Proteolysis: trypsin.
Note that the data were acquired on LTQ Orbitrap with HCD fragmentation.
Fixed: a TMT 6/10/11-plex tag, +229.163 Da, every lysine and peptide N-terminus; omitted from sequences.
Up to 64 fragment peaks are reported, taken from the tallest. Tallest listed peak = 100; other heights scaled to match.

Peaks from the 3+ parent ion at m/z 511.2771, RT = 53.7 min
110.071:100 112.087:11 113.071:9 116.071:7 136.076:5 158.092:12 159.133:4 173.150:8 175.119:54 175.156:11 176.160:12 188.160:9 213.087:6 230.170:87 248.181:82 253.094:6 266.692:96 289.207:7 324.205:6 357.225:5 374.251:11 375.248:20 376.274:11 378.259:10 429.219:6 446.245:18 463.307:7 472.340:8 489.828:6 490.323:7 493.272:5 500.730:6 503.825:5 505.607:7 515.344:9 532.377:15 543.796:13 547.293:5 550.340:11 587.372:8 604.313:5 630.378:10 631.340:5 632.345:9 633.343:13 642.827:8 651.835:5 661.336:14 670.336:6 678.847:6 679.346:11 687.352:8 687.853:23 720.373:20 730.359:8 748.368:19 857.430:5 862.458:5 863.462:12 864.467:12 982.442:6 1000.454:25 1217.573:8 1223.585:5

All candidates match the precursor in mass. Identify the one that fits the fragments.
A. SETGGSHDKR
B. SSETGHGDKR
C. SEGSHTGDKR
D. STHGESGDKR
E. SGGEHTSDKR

A.

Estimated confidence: fairly high, 90%
Annotation:
175.119,y1
532.377,y2
266.692,y2++
324.205,y3++
493.272,y7++
543.796,y8++
446.245,b2
547.293,b3
604.313,b4
661.336,b5
748.368,b6
1000.454,b8
500.730,b8++
158.092,y1-NH3
630.378,y3-NH3
730.359,b6-H2O
982.442,b8-H2O
289.207,a1
633.343,a5
720.373,a6
505.607,prec-NH3+++
253.094,int HD
110.071,immonium H
112.087,immonium R-NH3
230.170,whole tag